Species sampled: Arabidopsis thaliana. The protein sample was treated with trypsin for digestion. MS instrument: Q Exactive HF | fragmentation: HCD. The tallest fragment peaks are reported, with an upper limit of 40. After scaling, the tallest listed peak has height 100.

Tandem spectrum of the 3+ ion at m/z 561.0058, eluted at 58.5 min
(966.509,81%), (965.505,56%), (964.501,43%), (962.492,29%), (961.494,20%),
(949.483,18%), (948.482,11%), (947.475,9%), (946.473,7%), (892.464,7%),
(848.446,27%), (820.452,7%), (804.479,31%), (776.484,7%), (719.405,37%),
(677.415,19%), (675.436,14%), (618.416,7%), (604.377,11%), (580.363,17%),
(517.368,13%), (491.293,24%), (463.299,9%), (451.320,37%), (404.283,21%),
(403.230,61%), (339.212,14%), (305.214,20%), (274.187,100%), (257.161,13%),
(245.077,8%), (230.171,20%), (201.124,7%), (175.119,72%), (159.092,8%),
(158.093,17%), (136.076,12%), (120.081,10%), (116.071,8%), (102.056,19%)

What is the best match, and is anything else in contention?
1. [TMTpro]-VLTGEISPEK[TMTpro] [99%]

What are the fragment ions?
451.320 -> y1, 580.363 -> y2, 677.415 -> y3, 339.212 -> y3++, 404.283 -> b1, 517.368 -> b2, 618.416 -> b3, 675.436 -> b4, 804.479 -> b5, 776.484 -> a5, 102.056 -> imm. E, 305.214 -> cleaved tag

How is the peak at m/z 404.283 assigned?
m/z 404.283: b1, the first residue (V), charge 1+.

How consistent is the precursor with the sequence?
Referenced to the computed m/z of 561.0058, the error is +0.1 ppm.

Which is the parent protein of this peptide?
Transcription elongation factor TFIIS (TFIIS, Q9ZVH8), residues 287 to 296.